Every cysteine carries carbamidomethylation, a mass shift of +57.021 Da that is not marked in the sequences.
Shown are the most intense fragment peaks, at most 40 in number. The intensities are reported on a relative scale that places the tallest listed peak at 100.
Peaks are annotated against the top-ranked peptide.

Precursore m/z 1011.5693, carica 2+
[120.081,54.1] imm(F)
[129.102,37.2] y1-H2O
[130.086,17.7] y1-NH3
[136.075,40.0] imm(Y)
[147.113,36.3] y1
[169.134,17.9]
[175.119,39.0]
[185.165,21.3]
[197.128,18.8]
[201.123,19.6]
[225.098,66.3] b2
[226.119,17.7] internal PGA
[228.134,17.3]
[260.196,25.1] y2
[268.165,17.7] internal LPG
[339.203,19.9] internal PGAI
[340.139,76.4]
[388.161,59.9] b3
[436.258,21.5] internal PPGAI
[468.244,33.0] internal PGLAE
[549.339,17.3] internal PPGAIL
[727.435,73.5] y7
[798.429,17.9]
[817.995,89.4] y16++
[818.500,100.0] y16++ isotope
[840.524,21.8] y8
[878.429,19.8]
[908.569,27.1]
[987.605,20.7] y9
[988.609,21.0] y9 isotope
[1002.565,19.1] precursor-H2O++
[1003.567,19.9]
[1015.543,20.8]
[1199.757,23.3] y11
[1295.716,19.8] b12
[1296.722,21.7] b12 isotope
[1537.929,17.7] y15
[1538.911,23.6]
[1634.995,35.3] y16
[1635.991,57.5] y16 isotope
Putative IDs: {"HSYPPGAILVFLPGLAEIK": "99%"}
PTMs: none
Calculated mass: 2021.1350 Da
Precursor error: -5.4 ppm
Matched intensity: 74%
Cleavages seen: 9 of 18
Organism: Homo sapiens
Measured neutral mass: 2021.124 Da
Order not shown by the fragments: H1-S2, P5-I8, L9-V10, P13-E17

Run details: Source organism: Homo sapiens. Recorded for this sample: run type: fraction series; strain: HEK293; material: cells; dose: 250 µg peptide; fraction: 05. The enzyme used for digestion was trypsin. The fragmentation method was HCD.